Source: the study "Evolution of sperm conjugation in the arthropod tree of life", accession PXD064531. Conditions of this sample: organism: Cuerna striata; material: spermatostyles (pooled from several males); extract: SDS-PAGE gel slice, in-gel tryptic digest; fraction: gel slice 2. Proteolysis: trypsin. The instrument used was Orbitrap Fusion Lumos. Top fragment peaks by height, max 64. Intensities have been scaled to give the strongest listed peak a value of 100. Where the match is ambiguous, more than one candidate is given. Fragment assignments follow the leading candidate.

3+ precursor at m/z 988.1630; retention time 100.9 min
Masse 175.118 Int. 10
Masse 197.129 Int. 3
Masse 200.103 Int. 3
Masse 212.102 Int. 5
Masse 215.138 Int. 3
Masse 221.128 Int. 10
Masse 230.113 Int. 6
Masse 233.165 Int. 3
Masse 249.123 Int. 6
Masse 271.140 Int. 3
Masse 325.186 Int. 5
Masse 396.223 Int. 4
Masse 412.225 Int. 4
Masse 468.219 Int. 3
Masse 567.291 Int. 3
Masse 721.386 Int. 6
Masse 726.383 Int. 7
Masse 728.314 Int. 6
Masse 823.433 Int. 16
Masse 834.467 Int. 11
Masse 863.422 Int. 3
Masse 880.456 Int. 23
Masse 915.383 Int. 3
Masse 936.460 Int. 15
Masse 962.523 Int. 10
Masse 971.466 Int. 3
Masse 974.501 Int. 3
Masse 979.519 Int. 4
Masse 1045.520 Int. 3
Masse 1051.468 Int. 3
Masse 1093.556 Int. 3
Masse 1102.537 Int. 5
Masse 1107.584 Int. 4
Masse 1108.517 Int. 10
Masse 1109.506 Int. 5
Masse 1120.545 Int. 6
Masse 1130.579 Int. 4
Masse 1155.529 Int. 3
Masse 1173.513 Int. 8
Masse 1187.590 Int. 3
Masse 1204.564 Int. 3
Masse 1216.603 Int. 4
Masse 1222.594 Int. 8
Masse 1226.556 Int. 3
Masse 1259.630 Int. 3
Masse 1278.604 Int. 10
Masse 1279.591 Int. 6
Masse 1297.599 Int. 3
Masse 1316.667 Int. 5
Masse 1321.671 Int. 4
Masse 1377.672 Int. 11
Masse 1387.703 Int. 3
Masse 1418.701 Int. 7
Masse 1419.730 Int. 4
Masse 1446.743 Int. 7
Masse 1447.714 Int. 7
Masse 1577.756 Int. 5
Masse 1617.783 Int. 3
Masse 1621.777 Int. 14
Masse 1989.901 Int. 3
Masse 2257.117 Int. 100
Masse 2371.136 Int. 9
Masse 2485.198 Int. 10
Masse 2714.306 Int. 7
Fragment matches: 936.460 y8; 1377.672 y13; 175.118 y1; 2485.198 y23; 221.128 a2; 1108.517 y10; 1278.604 y12; 1173.513 b10; 2714.306 y25; 249.123 b2; 728.314 b6; 1204.564 y11-NH3; 1051.468 y9; 1155.529 b10-H2O
Rank 1: TFTQLDPAYNLVTVVGLGDNNAGYNKR and a sodium ion in place of a proton (+21.982 Da), position not fixed by the fragments
Chance of being right: 40%
Lower-ranked matches: none close